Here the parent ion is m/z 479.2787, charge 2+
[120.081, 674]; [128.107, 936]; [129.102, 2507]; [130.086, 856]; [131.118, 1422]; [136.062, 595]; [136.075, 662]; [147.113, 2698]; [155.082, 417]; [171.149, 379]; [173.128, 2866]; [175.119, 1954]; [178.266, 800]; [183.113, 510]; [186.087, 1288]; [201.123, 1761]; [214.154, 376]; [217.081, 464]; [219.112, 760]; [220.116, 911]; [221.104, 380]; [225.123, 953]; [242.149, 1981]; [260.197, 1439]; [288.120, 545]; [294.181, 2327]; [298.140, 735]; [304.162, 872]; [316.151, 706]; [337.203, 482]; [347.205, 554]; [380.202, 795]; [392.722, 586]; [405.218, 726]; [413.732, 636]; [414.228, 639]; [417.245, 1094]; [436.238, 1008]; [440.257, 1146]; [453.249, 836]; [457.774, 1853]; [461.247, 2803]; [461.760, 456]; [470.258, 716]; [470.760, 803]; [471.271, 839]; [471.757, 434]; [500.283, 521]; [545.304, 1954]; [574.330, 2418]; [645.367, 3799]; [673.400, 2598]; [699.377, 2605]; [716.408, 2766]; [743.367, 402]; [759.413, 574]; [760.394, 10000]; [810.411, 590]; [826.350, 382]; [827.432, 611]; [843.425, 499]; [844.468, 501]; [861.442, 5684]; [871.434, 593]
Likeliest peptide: LQK[+43.0058]QIER
Match confidence: 0.90
Modified residues: carbamylation on K3; Calculated monoisotopic mass: 956.5403 Da; Precursor mass error: +2.6 ppm; Share of listed intensity explained: 21%; Cleavages seen: 6 of 6; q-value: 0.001
Labelled peaks: 175.119 y1, 304.162 y2, 417.245 y3, 545.304 y4, 716.408 y5, 844.468 y6, 242.149 b2, 699.377 y5-NH3, 827.432 y6-NH3, 413.732 y6-H2O(2+), 414.228 y6-NH3(2+), 225.123 b2-NH3, 214.154 a2, 470.760 precursor-NH3(2+)

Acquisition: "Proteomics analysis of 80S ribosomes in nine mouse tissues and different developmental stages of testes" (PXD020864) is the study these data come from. Sample from Mus musculus. Conditions of this sample: material: kidney; time: adult; extract: 80S ribosome (monosome) proteins. Proteolytic enzyme: trypsin. Instrument and fragmentation method: Orbitrap Fusion Lumos, HCD.